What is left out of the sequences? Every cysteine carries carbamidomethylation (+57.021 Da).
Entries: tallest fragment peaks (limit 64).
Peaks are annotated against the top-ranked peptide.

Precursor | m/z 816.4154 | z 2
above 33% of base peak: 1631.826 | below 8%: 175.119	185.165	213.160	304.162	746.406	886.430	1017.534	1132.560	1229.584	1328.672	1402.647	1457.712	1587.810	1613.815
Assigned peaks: y1 +R (175.119), y2 +E (304.162), y6 (746.406), y8 +RD (1017.534), y9 +D (1132.560), b2 +IV (213.160), b8 (886.430), b12 (1328.672), b13 +E (1457.712), y12-NH3 (1402.647), a2 (185.165), precursor (1631.826)
Likeliest peptide: IVASEDRDLTVEER (high, 90%)
Elemental formula: C67H114N20O27
Share of listed intensity explained: 95%
Bonds covered: 6 of 13
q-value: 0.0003
From protein: 14-3-3 domain-containing protein (SMACR_00625, A0A8S8ZRF9)
Observed mass: 1630.816 Da

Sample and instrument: This sample is of Sordaria macrospora origin. Experimental condition: material: mycelium; medium: Sordaria Westergaard's medium with 50 nM biotin and 40 mg/L arginine; time: 4 days growth; treatment: biotin boost 10 µM, 30 min; extract: biotin affinity purification (Strep-Tactin). The peptides come from proteins digested with trypsin. The mass spectrometer was Q Exactive HF. These are deconvoluted peaks, so an ion of higher charge, the precursor included, can appear at its 1+ m/z.